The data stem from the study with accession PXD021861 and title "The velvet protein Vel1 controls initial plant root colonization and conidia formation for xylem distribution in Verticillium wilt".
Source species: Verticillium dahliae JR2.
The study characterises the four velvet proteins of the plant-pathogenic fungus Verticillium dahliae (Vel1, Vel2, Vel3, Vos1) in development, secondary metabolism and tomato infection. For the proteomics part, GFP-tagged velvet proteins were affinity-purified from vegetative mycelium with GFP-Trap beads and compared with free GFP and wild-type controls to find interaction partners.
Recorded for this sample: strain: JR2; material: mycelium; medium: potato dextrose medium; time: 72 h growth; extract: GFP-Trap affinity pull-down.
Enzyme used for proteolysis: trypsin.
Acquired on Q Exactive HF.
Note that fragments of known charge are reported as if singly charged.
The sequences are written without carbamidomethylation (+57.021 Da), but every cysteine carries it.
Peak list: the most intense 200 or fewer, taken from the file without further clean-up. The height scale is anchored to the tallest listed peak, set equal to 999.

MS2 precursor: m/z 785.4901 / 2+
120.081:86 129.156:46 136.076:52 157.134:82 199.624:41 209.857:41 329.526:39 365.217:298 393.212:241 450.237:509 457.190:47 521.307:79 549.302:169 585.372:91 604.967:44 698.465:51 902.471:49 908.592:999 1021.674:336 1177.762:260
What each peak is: 585.372 is y5; 698.465 is y6 +L; 908.592 is y8 +PL; 1021.674 is y9 +L; 1177.762 is y11 +GV; 393.212 is b4; 450.237 is b5 +G; 549.302 is b6 +V; 365.217 is a4; 521.307 is a6
Best hit: (-17.03)-QPAIGVLPLLSPILR
Confidence: very likely
Next best: none
Modified residues: cyclisation to pyroglutamate on the N-terminus; Theoretical neutral mass: 1568.9654 Da; Precursor error: +0.2 ppm; Matched intensity: 85%; Bonds covered: 6 of 14; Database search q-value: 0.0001; Protein's organism: Verticillium dahliae; Residues the ladder does not order: Q1-I4, P8-L9, S11-R15